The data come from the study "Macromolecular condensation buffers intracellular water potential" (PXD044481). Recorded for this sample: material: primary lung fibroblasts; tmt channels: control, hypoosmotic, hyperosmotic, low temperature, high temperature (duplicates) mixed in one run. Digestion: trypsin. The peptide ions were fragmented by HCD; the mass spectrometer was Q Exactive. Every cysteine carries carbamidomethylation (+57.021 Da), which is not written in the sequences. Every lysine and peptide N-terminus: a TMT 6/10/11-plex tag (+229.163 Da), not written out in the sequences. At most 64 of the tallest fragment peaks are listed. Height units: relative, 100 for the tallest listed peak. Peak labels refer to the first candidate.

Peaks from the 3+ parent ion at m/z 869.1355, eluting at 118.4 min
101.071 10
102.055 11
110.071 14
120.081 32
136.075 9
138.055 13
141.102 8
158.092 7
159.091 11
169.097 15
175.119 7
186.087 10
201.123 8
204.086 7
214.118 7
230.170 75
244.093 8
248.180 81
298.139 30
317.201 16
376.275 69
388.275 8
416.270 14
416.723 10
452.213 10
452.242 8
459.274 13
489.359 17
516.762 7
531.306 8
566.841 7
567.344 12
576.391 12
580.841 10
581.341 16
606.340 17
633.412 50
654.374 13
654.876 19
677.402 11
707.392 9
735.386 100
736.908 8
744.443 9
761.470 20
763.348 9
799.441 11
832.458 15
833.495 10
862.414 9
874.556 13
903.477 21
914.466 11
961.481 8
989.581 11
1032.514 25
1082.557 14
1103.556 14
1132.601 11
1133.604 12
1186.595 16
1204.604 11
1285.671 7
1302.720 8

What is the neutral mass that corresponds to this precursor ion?
Neutral mass: 2604.385 Da; formula: (m/z − 1.00728) × 3.

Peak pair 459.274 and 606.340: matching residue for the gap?
Measured gap 147.066 versus residue mass 147.068: a match to phenylalanine (F).

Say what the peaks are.
y1 376.275 | y2 489.359 | y3 576.391 | y4 633.412 | y5 761.470 | y6 874.556 | y7 989.581 | y10 1302.720 | b3 459.274 | b4 606.340 | b5 735.386 | b7 903.477 | b8 1032.514 | b9 1103.556 | b10 1204.604 | y5-NH3 744.443 | b10-H2O 1186.595 | b11-H2O 1285.671 | a5 707.392 | int PA-CO 141.102 | int NA-CO 158.092 | int PA 169.097 | int NA 186.087 | int TV 201.123 | int VN 214.118 | int QD 244.093 | int EPA 298.139 | imm. Q 101.071 | imm. E 102.055 | imm. F 120.081 | tag ion 230.170

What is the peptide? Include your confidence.
#1 TGAFEPAEATVNAQDLQGSLK	0.99